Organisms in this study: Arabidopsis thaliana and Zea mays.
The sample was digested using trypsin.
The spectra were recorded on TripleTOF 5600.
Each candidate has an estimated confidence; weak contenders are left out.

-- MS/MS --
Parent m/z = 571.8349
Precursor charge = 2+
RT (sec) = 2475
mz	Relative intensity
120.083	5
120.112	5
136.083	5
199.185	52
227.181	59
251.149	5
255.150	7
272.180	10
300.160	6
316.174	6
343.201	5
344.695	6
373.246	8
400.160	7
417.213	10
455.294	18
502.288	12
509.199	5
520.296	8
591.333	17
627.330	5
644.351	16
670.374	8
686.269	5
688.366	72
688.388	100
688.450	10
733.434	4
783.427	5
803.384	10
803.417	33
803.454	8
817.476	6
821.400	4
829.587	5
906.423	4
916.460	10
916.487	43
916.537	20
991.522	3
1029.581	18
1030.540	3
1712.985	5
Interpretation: ILLDPAFTPR
ID confidence: 0.99
Modifications: none
Elemental formula: C54H87N13O14
Intensity explained: 63%
Precursor neutral mass: 1141.655 Da
Assignments: 272.18 = y2+; 520.30 = y4+; 591.33 = y5+; 688.39 = y6+; 344.70 = y6++; 803.42 = y7+; 916.49 = y8+; 1029.58 = y9+; 227.18 = b2+; 455.29 = b4+; 255.15 = y2-NH3+; 502.29 = y4-H2O+; 670.37 = y6-H2O+; 199.19 = a2+; 316.17 = internal-PAF; 417.21 = internal-PAFT; 120.08 = imm. F